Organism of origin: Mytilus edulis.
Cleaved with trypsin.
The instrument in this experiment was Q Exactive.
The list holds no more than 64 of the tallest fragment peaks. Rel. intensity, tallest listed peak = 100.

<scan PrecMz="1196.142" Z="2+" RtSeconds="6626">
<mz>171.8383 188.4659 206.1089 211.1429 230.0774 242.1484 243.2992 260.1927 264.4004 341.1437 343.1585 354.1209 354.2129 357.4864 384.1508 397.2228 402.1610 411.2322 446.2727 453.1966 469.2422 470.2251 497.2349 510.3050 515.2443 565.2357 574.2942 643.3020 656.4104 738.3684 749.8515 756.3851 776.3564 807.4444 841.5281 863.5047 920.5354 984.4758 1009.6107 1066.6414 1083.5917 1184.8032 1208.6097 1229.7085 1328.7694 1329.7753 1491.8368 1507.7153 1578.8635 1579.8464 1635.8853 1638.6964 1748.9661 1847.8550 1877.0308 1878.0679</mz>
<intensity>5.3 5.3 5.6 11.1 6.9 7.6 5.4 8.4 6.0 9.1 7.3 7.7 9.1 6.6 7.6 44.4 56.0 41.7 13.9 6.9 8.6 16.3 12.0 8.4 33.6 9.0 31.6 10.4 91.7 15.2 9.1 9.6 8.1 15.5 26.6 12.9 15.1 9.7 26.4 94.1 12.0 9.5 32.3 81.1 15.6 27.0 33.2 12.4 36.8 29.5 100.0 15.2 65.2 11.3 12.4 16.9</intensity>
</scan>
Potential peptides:
* ATNDLQLGSYVYGPAGKPLWIK 0.70
* ATNDLQLGSYVYGPAGKPLWLK 0.30
Neutral mass: 2390.269 Da
Peak identities for the first candidate: y15 = 1635.8853 | y10 = 1066.6414 | y5 = 656.4104 | y11 = 1229.7085 | y16 = 1748.9661 | b4 = 402.1610 | int PLW = 397.2228 | y14 = 1578.8635 | b5 = 515.2443 | y13 = 1491.8368 | y7 = 841.5281 | y9 = 1009.6107 | y12 = 1328.7694 | b7-H2O = 738.3684 | y3 = 446.2727 | y17 = 1877.0308 | b5-H2O = 497.2349 | int PL = 211.1429 | b6 = 643.3020 | b7 = 756.3851 | int PAGK = 354.2129 | int PLWI = 510.3050 | y2 = 260.1927 | int LQ = 242.1484 | b4-H2O = 384.1508 | int NDL = 343.1585 | int ND = 230.0774